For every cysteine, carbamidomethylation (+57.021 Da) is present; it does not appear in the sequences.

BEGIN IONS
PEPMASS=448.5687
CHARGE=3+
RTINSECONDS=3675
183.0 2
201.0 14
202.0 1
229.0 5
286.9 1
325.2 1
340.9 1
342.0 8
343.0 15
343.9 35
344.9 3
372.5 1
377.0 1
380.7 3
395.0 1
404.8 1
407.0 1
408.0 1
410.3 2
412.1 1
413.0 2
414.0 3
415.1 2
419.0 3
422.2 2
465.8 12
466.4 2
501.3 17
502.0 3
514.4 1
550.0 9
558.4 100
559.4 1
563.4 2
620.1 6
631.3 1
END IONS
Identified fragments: 502.0 is y5, 380.7 is y7^2, 465.8 is y9^2, 501.3 is y10^2, 558.4 is y11^2, 410.3 is y12^3, 229.0 is b2, 343.0 is b3, 414.0 is b4, 201.0 is a2
Assignment: DLNAAVEEARKGA 0.99
Modifications: none
Molecular formula: C55H94N18O21
Calculated mass: 1342.6841 Da
Precursor error: +0.1 ppm
Matched intensity: 66%
Protein: Dihydroxyacetone kinase 1 (dak1, O13902)
Protein positions: 529-541
Measured neutral mass: 1342.684 Da

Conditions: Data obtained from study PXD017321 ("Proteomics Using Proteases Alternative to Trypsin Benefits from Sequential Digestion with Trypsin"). Sample source (organism): Schizosaccharomyces pombe OY26. The sample: strain: oy26; material: whole cell lysate; extract: in-gel digest with AspN. Digestion was done with Asp-N. Tandem mass spectra were obtained on LTQ Orbitrap Elite by means of CID fragmentation. MS2 resolution: low (0.5 m/z tolerance).